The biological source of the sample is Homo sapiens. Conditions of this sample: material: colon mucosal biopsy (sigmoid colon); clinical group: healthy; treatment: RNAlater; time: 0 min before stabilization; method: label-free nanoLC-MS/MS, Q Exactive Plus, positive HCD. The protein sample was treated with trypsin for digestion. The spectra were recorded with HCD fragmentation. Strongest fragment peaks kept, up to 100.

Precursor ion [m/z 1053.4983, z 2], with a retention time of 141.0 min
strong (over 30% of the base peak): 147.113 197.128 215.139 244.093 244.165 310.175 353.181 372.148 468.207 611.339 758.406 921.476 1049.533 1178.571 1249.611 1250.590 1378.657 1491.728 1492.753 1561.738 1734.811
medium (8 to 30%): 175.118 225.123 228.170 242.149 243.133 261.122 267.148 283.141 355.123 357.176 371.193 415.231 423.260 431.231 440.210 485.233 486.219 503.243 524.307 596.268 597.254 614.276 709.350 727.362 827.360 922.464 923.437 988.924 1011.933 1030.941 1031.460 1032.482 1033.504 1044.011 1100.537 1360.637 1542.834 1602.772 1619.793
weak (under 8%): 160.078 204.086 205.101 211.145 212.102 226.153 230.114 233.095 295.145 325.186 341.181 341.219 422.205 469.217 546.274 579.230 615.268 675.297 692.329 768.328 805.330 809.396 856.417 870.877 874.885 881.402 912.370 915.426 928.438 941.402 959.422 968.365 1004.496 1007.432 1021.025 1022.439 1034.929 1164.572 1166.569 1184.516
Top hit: ELQDQLEAEQYFSTLYK as its M+1 isotope, probable, 90%
Modified residues: none
Calculated monoisotopic mass: 2104.0001 Da
Matched peaks: y11 at 1378.66, y10 at 1249.61, b3-H2O at 353.18, internal QD at 244.09, y12 at 1491.73, b4-H2O at 468.21, y9 at 1178.57, y6 at 758.41, y5 at 611.34, y7 at 921.48, y1 at 147.11, y8 at 1049.53, internal QDQ at 372.15, y2 at 310.18, a2 at 215.14, y14 at 1734.81, y11-H2O at 1360.64, b2-H2O at 225.12, b5-NH3 at 597.25, y4 at 524.31, b4 at 486.22, internal LQDQ at 485.23, internal LQ at 242.15, b6-H2O at 709.35, b6 at 727.36, b5-H2O at 596.27, y15-NH3^2 at 923.44, y3 at 423.26, internal LQD at 357.18, b5 at 614.28, b3 at 371.19, y13 at 1619.79, b2 at 243.13, precursor-H2O^2 at 1044.01, y13-NH3 at 1602.77